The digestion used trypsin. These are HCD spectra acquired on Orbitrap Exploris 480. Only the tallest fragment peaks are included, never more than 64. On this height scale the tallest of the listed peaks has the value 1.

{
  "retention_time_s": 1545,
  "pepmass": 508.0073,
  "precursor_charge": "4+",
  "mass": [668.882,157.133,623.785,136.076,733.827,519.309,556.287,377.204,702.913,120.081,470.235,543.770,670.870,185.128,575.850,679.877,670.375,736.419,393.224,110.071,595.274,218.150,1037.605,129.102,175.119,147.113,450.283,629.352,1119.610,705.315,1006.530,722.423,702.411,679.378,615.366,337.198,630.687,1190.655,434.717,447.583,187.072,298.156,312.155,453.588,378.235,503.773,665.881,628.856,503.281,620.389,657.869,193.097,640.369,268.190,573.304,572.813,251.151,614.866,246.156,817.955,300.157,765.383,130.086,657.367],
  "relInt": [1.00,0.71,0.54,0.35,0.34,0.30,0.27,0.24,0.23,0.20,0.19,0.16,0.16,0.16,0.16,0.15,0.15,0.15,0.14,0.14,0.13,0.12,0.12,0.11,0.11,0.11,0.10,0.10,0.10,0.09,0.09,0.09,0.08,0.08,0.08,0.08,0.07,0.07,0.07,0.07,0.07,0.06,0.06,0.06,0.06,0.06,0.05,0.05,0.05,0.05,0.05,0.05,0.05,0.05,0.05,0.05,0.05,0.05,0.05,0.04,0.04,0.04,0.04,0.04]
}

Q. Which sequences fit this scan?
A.
#1 KAHLLGYGCFADYATSRR (prob. 99%)

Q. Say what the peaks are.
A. {"y(1)": 175.119, "y(6)++": 377.204, "y(7)++": 434.717, "y(8)++": 470.235, "y(9)++": 543.770, "y(10)++": 595.274, "y(11)++": 623.785, "y(12)++": 705.315, "y(13)++": 733.827, "b(3)": 337.198, "b(4)": 450.283, "b(6)": 620.389, "y(4)-H2O++": 251.151, "immonium H": 110.071, "immonium F": 120.081, "immonium Y": 136.076}

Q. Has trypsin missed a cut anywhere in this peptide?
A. n = 2; after K1 and R17.